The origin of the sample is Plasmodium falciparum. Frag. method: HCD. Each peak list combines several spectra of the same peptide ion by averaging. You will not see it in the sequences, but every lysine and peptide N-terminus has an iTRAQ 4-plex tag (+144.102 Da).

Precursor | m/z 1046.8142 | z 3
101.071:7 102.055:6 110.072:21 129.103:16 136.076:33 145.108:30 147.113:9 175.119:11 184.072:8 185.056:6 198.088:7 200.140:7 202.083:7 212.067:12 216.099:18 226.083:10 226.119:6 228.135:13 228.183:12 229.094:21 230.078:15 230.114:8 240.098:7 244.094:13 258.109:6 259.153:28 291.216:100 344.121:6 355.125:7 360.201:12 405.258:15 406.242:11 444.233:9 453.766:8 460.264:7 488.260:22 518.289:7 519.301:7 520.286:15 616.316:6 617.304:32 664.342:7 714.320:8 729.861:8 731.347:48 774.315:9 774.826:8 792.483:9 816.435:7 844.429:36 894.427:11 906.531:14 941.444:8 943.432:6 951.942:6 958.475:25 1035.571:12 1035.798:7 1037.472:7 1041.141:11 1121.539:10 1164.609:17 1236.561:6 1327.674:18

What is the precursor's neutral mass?
3137.421 Da; that is (m/z − 1.00728) times 3.

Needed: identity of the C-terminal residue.
Lysine (K).

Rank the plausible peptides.
NTQENLNYDDNTNMYEENKNDK, probability 99%

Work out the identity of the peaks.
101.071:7[imm Q] 102.055:6[imm E] 110.072:21[unknown] 129.103:16[unknown] 136.076:33[imm Y] 145.108:30[intact tag] 147.113:9[unknown] 175.119:11[unknown] 184.072:8[unknown] 185.056:6[unknown] 198.088:7[internal NT-H2O] 200.140:7[internal NL-CO] 202.083:7[internal DN-CO] 212.067:12[unknown] 216.099:18[internal NT] 226.083:10[internal EN-H2O] 226.119:6[unknown] 228.135:13[internal NL] 228.183:12[unknown] 229.094:21[unknown] 230.078:15[internal DN] 230.114:8[internal TQ] 240.098:7[internal QE-H2O] 244.094:13[internal EN] 258.109:6[internal QE] 259.153:28[b1] 291.216:100[y1] 344.121:6[unknown] 355.125:7[unknown] 360.201:12[b2] 405.258:15[unknown] 406.242:11[y2] 444.233:9[unknown] 453.766:8[y5²⁺] 460.264:7[a3] 488.260:22[b3] 518.289:7[y6²⁺] 519.301:7[unknown] 520.286:15[y3] 616.316:6[internal NKND] 617.304:32[b4] 664.342:7[y8²⁺] 714.320:8[b5-NH3] 729.861:8[y9²⁺] 731.347:48[b5] 774.315:9[unknown] 774.826:8[unknown] 792.483:9[y4] 816.435:7[a6] 844.429:36[b6] 894.427:11[y12²⁺] 906.531:14[y5] 941.444:8[b7-NH3] 943.432:6[y13-NH3²⁺] 951.942:6[y13²⁺] 958.475:25[b7] 1035.571:12[y6] 1035.798:7[unknown] 1037.472:7[unknown] 1041.141:11[prec-NH3³⁺] 1121.539:10[b8] 1164.609:17[y7] 1236.561:6[b9] 1327.674:18[y8]

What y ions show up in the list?
y1, y2, y3, y4, y5, y6, y7, y8, y9, y12 and y13.

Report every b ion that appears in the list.
b1, b2, b3, b4, b5, b6, b7, b8 and b9.

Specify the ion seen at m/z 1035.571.
The ion observed at m/z 1035.571 is y6. It represents the last 6 residues (ENKNDK), charge 1+.